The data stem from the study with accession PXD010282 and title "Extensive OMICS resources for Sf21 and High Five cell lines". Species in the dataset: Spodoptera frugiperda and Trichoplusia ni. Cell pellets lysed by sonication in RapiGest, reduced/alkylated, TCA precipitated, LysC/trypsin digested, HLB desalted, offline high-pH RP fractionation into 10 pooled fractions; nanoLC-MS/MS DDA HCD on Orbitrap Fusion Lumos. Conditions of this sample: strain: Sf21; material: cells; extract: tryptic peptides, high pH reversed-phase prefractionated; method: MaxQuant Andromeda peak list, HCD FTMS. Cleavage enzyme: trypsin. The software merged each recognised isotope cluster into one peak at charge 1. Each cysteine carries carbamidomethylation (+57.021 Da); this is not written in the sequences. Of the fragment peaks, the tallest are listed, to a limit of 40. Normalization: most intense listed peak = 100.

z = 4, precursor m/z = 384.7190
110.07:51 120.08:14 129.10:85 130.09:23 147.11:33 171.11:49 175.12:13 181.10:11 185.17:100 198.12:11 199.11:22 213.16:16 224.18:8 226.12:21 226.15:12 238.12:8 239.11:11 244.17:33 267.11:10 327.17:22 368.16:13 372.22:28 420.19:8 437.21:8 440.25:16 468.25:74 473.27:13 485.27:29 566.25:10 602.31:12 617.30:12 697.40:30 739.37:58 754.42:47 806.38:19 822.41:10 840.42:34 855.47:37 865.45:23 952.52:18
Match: KIENVPTGPNNKPK
Probability: 99%
Modifications: none; Monoisotopic mass: 1534.8467 Da; Mass error: +0.1 ppm; Share of listed intensity explained: 41%; Bonds covered: 7 of 13; Observed mass: 1534.847 Da
Assigned peaks:
ion	m/z
y1-H2O	129.10
y1-NH3	130.09
y1	147.11
b2-H2O	224.18
y2-H2O	226.15
y2	244.17
b4-NH3	468.25
b4	485.27
y6	697.40
y7	754.42
y8	855.47
y9	952.52